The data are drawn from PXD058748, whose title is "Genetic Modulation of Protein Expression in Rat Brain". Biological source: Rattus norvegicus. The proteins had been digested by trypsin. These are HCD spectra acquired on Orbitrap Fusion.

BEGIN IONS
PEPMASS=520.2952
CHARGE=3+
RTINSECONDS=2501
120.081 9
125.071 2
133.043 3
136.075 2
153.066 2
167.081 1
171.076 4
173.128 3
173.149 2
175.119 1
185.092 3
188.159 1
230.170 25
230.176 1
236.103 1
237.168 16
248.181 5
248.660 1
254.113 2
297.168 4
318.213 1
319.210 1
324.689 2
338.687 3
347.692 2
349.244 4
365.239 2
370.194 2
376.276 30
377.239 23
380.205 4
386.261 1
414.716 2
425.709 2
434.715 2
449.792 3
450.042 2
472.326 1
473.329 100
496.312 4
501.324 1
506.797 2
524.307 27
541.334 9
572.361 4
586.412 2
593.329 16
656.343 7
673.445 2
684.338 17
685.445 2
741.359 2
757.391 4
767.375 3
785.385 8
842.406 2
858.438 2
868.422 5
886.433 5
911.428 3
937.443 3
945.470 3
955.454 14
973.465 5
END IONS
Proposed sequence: [+229.1629]-FFC[+57.0215]TTSIPK[+229.1629]
Probability: 0.99
Formula: C67[13C]8H117N13[15N]2O18S; Calculated mass: 1557.8631 Da; Precursor error: +0.4 ppm; Intensity explained: 74%; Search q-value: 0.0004; Precursor neutral mass: 1557.864 Da
Assignments: y2+ at 473.329, y1+ at 376.276, b2+ at 524.307, tag ion at 230.170, b1+ at 377.239, b3+ at 684.338, y2++ at 237.168, b6-H2O+ at 955.454, imm(F) at 120.081, b4+ at 785.385, a3+ at 656.343, b5+ at 886.433, b5-H2O+ at 868.422, b6+ at 973.465, a2+ at 496.312, a1+ at 349.244, a4+ at 757.391, b4-H2O+ at 767.375, a6+ at 945.470, imm(C(cam)) at 133.043, a5+ at 858.438, y3+ at 586.412, y4+ at 673.445